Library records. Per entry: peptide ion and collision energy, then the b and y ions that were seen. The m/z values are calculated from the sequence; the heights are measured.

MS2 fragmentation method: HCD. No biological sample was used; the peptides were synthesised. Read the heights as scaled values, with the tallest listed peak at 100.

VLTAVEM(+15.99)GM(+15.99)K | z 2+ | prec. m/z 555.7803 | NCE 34
147.1128 7.9% "y1" | 213.1598 100.0% "b2" | 294.1482 7.9% "y2" | 314.2074 20.6% "b3" | 351.1697 23.8% "y3" | 363.6617 7.9% "y6^2+"
385.2445 6.3% "b4" | 449.7041 4.8% "y8^2+" | 498.2051 22.2% "y4" | 627.2477 46.0% "y5" | 726.3161 58.7% "y6" | 797.3532 47.6% "y7"
898.4009 85.7% "y8" | 1011.4849 7.9% "y9"

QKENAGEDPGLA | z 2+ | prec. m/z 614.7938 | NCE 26
203.1390 21.0% "y2" | 357.2133 100.0% "y4" | 386.2034 8.0% "b3" | 472.2402 11.0% "y5" | 513.7280 43.0% "b10^2+" | 570.2700 44.0% "b11^2+"
757.3475 15.0% "b7" | 872.3745 57.0% "b8" | 1026.4487 68.0% "b10"

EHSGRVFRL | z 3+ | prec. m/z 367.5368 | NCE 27
132.1019 2.0% "y1" | 267.1088 8.0% "b2" | 284.1353 1.0% "b5^2+" | 374.2348 18.0% "y6^2+" | 417.7509 100.0% "y7^2+" | 435.2714 6.0% "y3"
485.2543 4.0% "b8^2+" | 486.2803 13.0% "y8^2+" | 534.3398 6.0% "y4"

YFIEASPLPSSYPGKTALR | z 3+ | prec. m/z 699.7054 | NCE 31
175.1190 13.9% "y1" | 288.2030 2.8% "y2" | 311.1390 65.3% "b2" | 371.7321 4.2% "y7^2+" | 424.2231 6.9% "b3" | 460.2878 5.6% "y4"
496.7798 1.4% "y9^2+" | 540.2958 2.8% "y10^2+" | 553.2657 2.8% "b4" | 588.8222 100.0% "y11^2+" | 624.3028 1.4% "b5" | 645.3643 9.7% "y12^2+"
693.8906 37.5% "y13^2+" | 737.4066 27.8% "y14^2+" | 742.4570 38.9% "y7" | 772.9252 15.3% "y15^2+" | 819.4141 2.8% "b15^2+" | 837.4465 16.7% "y16^2+"
893.9885 16.7% "y17^2+" | 905.5203 8.3% "y8" | 921.4716 1.4% "b8" | 992.5524 8.3% "y9" | 1079.5844 6.9% "y10" | 1176.6372 77.8% "y11"
1289.7212 2.8% "y12" | 1386.7739 8.3% "y13"

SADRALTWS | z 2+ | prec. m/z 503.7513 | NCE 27
106.0499 15.0% "y1" | 159.0764 5.0% "b2" | 292.1292 22.0% "y2" | 358.1903 4.0% "b7^2+" | 393.1768 4.0% "y3" | 430.2045 3.0% "b4"
451.2299 5.0% "b8^2+" | 501.2416 4.0% "b5" | 614.3256 38.0% "b6" | 715.3734 100.0% "b7" | 733.3992 2.0% "y6" | 848.4261 8.0% "y7"
901.4526 22.0% "b8" | 919.4632 1.0% "y8"

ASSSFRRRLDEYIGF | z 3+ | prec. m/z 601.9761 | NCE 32
166.0863 100.0% "y1" | 223.1077 59.3% "y2" | 336.1918 7.4% "y3" | 474.7597 7.4% "b8^2+" | 588.8152 74.1% "b10^2+" | 653.3365 22.2% "b11^2+"
734.8682 74.1% "b12^2+" | 791.4102 33.3% "b13^2+" | 792.4111 7.4% "b7" | 819.9210 51.9% "b14^2+" | 823.4259 7.4% "y13^2+" | 866.9419 7.4% "y14^2+"

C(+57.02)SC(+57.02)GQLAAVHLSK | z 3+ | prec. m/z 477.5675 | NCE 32
147.1128 24.0% "y1" | 234.1448 25.0% "y2" | 242.6475 5.0% "y4^2+" | 248.0699 30.0% "b2" | 292.1818 14.0% "y5^2+" | 327.7003 19.0% "y6^2+"
347.2289 26.0% "y3" | 363.2189 14.0% "y7^2+" | 408.1006 27.0% "b3" | 419.7609 10.0% "y8^2+" | 465.1221 19.0% "b4" | 484.2878 65.0% "y4"
583.3562 35.0% "y5" | 592.3162 5.0% "y11^2+" | 593.1807 76.0% "b5" | 635.8323 4.0% "y12^2+" | 654.3933 100.0% "y6" | 706.2647 22.0% "b6"
725.4304 84.0% "y7" | 838.5145 32.0% "y8" | 966.5731 4.0% "y9" | 1023.5945 5.0% "y10"

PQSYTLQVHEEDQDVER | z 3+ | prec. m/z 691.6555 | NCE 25
226.1186 12.0% "b2" | 313.1506 3.0% "b3" | 403.2299 2.0% "y3" | 527.7695 3.0% "b9^2+" | 578.7469 4.0% "y9^2+" | 592.2908 3.0% "b10^2+"
628.2811 2.0% "y10^2+" | 646.3155 2.0% "y5" | 692.3104 100.0% "y11^2+" | 714.3255 3.0% "b12^2+" | 748.8524 2.0% "y12^2+" | 799.3763 4.0% "y13^2+"
835.8683 2.0% "b14^2+" | 880.9080 6.0% "y14^2+" | 890.3850 2.0% "y7" | 924.4240 38.0% "y15^2+" | 988.4532 7.0% "y16^2+" | 1019.4276 4.0% "y8"
1156.4866 2.0% "y9"